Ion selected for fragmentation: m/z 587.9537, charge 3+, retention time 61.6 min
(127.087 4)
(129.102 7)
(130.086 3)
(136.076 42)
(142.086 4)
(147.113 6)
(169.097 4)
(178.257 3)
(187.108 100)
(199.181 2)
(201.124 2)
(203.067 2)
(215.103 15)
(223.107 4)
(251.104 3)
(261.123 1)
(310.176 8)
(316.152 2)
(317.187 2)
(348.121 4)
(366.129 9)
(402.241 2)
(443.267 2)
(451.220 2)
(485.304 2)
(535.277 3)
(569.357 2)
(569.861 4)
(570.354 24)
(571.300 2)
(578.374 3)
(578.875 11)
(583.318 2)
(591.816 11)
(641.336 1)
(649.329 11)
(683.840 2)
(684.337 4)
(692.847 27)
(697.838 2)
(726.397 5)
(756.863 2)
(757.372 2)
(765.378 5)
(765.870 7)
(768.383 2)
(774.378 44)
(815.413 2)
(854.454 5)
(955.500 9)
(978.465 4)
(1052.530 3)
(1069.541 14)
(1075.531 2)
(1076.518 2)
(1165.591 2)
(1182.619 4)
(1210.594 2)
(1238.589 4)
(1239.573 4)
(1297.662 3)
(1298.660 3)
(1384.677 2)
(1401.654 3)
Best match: DVYSDLNTQRPYYK, confident, 99%
Modifications: none; Elemental formula: C79H116N20O26; Calculated mass: 1760.8370 Da; Error: +1.3 ppm; Matched intensity: 77%; Backbone bonds with an ion: 10 of 13; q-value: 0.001; Measured neutral mass: 1760.839 Da; Residues the ladder does not order: D1-V2, R10-Y12
Marked peaks: 129.102 (y1-H2O), 130.086 (y1-NH3), 136.076 (immonium Y), 147.113 (y1), 187.108 (a2), 203.067 (SD internal), 215.103 (b2), 223.107 (YS-CO internal), 251.104 (YS internal), 261.123 (PY internal), 310.176 (y2), 316.152 (SDL internal), 348.121 (YSD-H2O internal), 366.129 (YSD internal), 535.277 (y8++), 591.816 (y9++), 649.329 (y10++), 683.840 (y11-H2O++), 684.337 (y11-NH3++), 692.847 (y11++), 726.397 (y5), 765.378 (y12-H2O++), 765.870 (y12-NH3++), 774.378 (y12++), 854.454 (y6), 955.500 (y7), 1052.530 (y8-NH3), 1069.541 (y8), 1165.591 (y9-NH3), 1182.619 (y9), 1297.662 (y10), 1298.660 (y10 isotope), 1384.677 (y11)

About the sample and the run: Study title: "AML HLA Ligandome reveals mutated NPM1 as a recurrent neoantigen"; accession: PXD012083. Sample species: Homo sapiens. No protease was added before measurement. Spectra were acquired by HCD fragmentation.